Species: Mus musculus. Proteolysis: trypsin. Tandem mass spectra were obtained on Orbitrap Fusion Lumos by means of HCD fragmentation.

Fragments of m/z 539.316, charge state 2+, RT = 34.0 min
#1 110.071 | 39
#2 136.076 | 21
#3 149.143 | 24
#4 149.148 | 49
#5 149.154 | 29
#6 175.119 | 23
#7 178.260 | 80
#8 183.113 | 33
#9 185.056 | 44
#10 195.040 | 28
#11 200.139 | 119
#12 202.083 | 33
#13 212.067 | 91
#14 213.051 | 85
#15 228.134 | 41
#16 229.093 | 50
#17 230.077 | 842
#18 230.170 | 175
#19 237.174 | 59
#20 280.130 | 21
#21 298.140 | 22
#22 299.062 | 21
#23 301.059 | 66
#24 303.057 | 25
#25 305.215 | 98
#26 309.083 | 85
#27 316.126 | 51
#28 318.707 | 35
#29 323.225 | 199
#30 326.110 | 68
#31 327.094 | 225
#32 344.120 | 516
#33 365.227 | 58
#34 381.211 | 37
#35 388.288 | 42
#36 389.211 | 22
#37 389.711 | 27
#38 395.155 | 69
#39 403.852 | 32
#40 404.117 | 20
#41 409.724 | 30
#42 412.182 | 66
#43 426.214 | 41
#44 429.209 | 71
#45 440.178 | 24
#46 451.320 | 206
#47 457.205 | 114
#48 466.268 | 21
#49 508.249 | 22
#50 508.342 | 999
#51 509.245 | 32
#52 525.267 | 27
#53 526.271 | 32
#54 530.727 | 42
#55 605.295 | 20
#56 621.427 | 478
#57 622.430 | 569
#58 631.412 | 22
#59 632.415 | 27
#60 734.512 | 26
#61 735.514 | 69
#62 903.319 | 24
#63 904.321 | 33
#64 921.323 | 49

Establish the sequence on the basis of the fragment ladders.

Precursor m/z 539.316 at 2+ works out to 1076.617 Da neutral mass.

The y ladder begins at 19.018 (water plus a proton) and is read from the C-terminus:
y1 451.320: +432.302 = K(+304.21)
y2 508.342: +57.022 = G
y3 621.427: +113.085 = L/I
y4 734.512: +113.085 = L/I
Whole peptide (MH+) minus the last y ion: 343.11 = an open gap

The b ions, taken from the N-terminus, build up from a proton (1.007):
b2 230.077: +229.070 = a mass that would fit D + N
b3 344.120: +114.043 = N
b4 457.205: +113.085 = L/I
Last b ion to whole peptide (MH+, less water): 602.41 = an open gap

Reading, N- to C-terminus: <229.070>NLLGK(+304.21) (unresolved stretches are given as masses). L is written for L/I.

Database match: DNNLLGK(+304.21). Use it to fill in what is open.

DN weighs 229.070, for the gap of 229.070.
Total: 1076.615 Da calculated, 1076.617 Da from the precursor.

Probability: 98%
Peak assignments:
200.139 → int NL-CO
202.083 → a2+
212.067 → b2-H2O+
213.051 → b2-NH3+
228.134 → int NL
229.093 → int NN
230.077 → b2+
305.215 → intact tag
316.126 → a3+
326.110 → b3-H2O+
327.094 → b3-NH3+
344.120 → b3+
429.209 → a4+
440.178 → b4-NH3+
451.320 → y1+
457.205 → b4+
508.342 → y2+
621.427 → y3+
734.512 → y4+